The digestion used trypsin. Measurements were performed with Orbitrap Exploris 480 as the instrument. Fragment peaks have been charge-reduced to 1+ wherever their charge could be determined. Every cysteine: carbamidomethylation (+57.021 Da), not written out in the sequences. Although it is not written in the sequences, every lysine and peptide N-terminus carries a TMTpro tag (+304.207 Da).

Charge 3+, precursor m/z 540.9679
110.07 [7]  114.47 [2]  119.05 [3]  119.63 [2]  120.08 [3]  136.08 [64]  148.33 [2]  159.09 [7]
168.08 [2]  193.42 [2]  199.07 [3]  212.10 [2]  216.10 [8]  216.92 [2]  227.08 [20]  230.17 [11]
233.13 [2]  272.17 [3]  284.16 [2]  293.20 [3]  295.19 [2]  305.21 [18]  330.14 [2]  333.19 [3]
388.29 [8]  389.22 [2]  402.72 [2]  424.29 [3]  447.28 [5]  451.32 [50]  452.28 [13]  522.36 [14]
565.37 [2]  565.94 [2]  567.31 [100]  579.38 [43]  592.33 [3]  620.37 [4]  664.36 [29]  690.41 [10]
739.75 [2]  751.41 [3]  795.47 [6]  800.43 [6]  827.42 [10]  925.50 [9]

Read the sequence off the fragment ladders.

The precursor at m/z 540.9679, charge 3+, has a neutral mass of 1619.882 Da.

y ladder (C-terminus first), start = water + proton (19.018):
y1 451.32: +432.30 = K(+304.21)
y2 522.36: +71.04 = A
y3 579.38: +57.02 = G
Spacing between the final y ion and MH+: 1041.51 = a gap of unknown composition

b ions in order from the N-terminus, measured from a proton (1.007):
b1 452.28: +451.27 = F with the terminal +304.21
b2 567.31: +115.03 = D
b3 664.36: +97.05 = P
b4 827.42: +163.06 = Y

b 827.42 plus y 579.38 differs from the neutral mass plus two protons by 215.10 = a mass that would fit N + T, or Q + S

Result: FDPY[gap 215.10]GAK, incomplete where a mass is shown.

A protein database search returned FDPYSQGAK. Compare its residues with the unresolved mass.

The gap of 215.10 is SQ, calculated 215.091.
The whole peptide comes to 1619.880 Da, against 1619.882 measured.

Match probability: 0.99
Annotation: F immonium at 120.08, Y immonium at 136.08, internal SQ at 216.10, cleaved tag at 305.21, y5-NH3(2+) at 389.22, a1 at 424.29, y1 at 451.32, b1 at 452.28, y2 at 522.36, b2 at 567.31, y3 at 579.38, b3 at 664.36, y4-NH3 at 690.41, b4 at 827.42